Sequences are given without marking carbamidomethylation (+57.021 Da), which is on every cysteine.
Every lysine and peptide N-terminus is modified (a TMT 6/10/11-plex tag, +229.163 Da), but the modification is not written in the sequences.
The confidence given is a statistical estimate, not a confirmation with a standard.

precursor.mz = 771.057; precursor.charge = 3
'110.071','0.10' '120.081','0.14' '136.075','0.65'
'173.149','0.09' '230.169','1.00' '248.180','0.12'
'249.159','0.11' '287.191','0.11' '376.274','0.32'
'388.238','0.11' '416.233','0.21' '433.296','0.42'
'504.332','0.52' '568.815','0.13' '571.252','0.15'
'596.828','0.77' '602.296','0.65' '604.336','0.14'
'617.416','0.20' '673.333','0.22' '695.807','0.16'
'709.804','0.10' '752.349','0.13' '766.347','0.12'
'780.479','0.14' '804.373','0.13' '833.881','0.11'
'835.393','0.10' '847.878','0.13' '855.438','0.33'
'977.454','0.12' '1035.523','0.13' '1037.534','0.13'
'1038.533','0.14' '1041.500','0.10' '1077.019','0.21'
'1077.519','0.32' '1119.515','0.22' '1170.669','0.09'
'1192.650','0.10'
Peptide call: unassigned
Measured neutral mass: 2310.149 Da

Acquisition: The sample was obtained from Mus musculus. Lysis in urea, Lys-C/trypsin digestion, TMT10plex labelling, pooled, basic pH reverse-phase fractionation into 18 fractions, nanoLC-MS/MS on Q Exactive Plus, data-dependent acquisition. Sample conditions: material: primary lung fibroblasts; tmt channels: control, hypoosmotic, hyperosmotic, low temperature, high temperature (duplicates) mixed in one run. The proteins underwent trypsin digestion. Fragmentation = HCD.